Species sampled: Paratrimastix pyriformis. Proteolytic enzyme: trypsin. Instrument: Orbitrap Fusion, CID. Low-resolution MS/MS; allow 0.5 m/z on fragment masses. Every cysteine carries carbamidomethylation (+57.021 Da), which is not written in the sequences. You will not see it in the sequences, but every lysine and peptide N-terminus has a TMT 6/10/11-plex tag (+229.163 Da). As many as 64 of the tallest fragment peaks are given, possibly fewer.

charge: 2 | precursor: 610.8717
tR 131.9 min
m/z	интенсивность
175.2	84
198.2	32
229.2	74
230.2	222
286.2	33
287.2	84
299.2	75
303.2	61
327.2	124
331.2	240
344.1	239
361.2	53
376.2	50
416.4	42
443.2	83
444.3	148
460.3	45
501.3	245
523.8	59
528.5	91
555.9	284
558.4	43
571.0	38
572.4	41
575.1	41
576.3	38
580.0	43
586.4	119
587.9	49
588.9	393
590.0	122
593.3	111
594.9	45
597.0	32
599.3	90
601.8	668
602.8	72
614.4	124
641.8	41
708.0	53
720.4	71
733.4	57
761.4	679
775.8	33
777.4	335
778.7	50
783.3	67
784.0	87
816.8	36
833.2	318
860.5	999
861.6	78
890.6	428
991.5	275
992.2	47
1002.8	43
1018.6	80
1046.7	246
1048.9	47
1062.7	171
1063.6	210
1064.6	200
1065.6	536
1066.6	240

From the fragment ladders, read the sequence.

The precursor m/z of 610.8717 at charge 2+ translates to a neutral mass of 1219.729 Da.

From a start of water plus a proton (19.018), the y ions read from the C-terminal end:
y1 175.2: +156.2 = R
y2 361.2: +186.0 = W
y3 460.3: +99.1 = V
y5 720.4: +260.1 = a mass that would fit E + M, or F + L/I, or L/I + M(+15.99), or P + Y
y6 777.4: +57.0 = G
y7 890.6: +113.2 = L/I
MH+ minus the last y ion: 330.1 = T with the terminal +229.16

b series, N-terminal residue first, counted from a proton (1.007):
b1 331.2: +330.2 = T with the terminal +229.16
b2 444.3: +113.1 = L/I
b3 501.3: +57.0 = G
b4 614.4: +113.1 = L/I
b5 761.4: +147.0 = F
b6 860.5: +99.1 = V
b7 1046.7: +186.2 = W
Going from the last b ion to the whole peptide (MH+ minus water): 156.0 = R

The matching peptide is TLGLFVWR; 1219.728 Da is its calculated mass. The masses do not tell L from I, so that choice is not read from the ladders.

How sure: almost certain, 99%
Ion assignments: 175.2 y1, 303.2 a1, 331.2 b1, 344.1 y2-NH3, 361.2 y2, 416.4 a2, 443.2 y3-NH3, 444.3 b2, 460.3 y3, 501.3 b3, 601.8 precursor-H2O²⁺, 614.4 b4, 720.4 y5, 761.4 b5, 777.4 y6, 860.5 b6, 861.6 b6 M+1, 890.6 y7, 1018.6 a7, 1046.7 b7